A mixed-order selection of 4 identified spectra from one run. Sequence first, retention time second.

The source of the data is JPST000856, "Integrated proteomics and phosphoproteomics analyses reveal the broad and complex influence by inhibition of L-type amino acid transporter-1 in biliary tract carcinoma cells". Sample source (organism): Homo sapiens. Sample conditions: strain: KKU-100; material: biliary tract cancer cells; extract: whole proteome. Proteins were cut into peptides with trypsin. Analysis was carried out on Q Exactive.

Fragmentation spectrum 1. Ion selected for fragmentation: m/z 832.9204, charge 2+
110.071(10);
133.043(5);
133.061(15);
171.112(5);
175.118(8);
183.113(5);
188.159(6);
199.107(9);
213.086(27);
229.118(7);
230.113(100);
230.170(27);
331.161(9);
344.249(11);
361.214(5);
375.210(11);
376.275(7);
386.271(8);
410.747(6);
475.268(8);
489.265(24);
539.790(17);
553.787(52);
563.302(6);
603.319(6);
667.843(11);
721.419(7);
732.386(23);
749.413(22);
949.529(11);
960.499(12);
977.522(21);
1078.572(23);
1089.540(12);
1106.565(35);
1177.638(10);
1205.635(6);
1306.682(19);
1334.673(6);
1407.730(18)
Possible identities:
1. (tmt)-RSFEVEEVETPN (confidence 99%)
Assignments: 133.061: y1; 171.112: internal-TP-CO; 199.107: internal-TP; 213.086: y2-NH3; 229.118: internal-EV; 230.113: y2; 230.170: tag ion; 331.161: y3; 386.271: b1; 489.265: b6 2+; 553.787: b7 2+; 603.319: b8 2+; 667.843: b9 2+; 721.419: a4; 732.386: b4-NH3; 749.413: b4; 949.529: a6; 960.499: b6-NH3; 977.522: b6; 1078.572: a7; 1089.540: b7-NH3; 1106.565: b7; 1177.638: a8; 1205.635: b8; 1306.682: a9; 1334.673: b9
Elution time: 78.1 minutes

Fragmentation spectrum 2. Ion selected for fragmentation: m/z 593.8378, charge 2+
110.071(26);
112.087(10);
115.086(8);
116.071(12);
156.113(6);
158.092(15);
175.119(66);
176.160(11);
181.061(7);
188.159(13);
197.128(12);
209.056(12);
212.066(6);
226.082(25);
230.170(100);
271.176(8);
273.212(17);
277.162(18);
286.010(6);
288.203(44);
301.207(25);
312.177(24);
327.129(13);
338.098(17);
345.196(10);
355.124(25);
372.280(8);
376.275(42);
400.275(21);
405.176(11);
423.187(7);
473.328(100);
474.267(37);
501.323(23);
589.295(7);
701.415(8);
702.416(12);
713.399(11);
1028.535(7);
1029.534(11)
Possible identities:
1. (tmt)-AVTPN(deam)GEIR (confidence 99%)
Assignments: 112.087: imm R-NH3; 158.092: y1-NH3; 175.119: y1; 230.170: tag ion; 271.176: y2-NH3; 273.212: a1; 288.203: y2; 301.207: b1; 372.280: a2; 400.275: b2; 473.328: a3; 474.267: y4; 501.323: b3; 589.295: y5; 713.399: b5
Elution time: 54.6 minutes

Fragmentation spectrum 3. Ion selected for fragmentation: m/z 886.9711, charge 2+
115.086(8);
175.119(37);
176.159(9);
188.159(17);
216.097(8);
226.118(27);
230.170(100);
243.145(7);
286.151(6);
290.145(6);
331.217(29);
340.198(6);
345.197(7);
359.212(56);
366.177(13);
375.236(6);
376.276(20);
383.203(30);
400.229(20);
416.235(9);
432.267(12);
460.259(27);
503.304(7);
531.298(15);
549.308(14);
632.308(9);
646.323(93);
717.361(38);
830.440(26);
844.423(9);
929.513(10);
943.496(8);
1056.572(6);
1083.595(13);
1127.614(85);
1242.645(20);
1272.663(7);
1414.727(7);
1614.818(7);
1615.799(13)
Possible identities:
1. (tmt)-ETAN(deam)AIVSQQTPQR (confidence 99%)
Assignments: 175.119: y1; 216.097: internal-SQ; 226.118: internal-PQ; 230.170: tag ion; 286.151: y2-NH3; 331.217: a1; 359.212: b1; 383.203: y3-NH3; 400.229: y3; 432.267: a2; 460.259: b2; 503.304: a3; 531.298: b3; 646.323: b4; 717.361: b5; 830.440: b6; 844.423: y7; 929.513: b7; 943.496: y8; 1056.572: y9; 1127.614: y10; 1242.645: y11; 1272.663: b10; 1414.727: y13
Elution time: 56.5 minutes

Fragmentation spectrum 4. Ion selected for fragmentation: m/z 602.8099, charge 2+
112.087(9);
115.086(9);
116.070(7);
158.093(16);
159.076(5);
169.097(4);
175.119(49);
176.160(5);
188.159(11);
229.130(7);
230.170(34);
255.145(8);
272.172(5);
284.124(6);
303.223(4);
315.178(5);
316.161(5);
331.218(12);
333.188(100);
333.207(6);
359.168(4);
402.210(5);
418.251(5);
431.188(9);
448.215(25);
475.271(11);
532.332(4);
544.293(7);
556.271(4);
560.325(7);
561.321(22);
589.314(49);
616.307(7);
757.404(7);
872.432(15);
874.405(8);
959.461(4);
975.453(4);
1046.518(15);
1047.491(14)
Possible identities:
1. (tmt)-TSGNPAN(deam)SAR (confidence 99%)
Assignments: 112.087: imm R-NH3; 158.093: y1-NH3; 159.076: internal-SA; 169.097: internal-PA; 175.119: y1; 229.130: y2-NH3; 230.170: tag ion; 284.124: internal-PAN(deam); 303.223: a1; 315.178: y3-H2O; 316.161: y3-NH3; 331.218: b1; 333.188: y3; 418.251: b2; 431.188: y4-NH3; 448.215: y4; 475.271: b3; 561.321: a4; 589.314: b4; 616.307: y6; 757.404: b6; 872.432: b7; 874.405: y9; 959.461: b8
Elution time: 31.1 minutes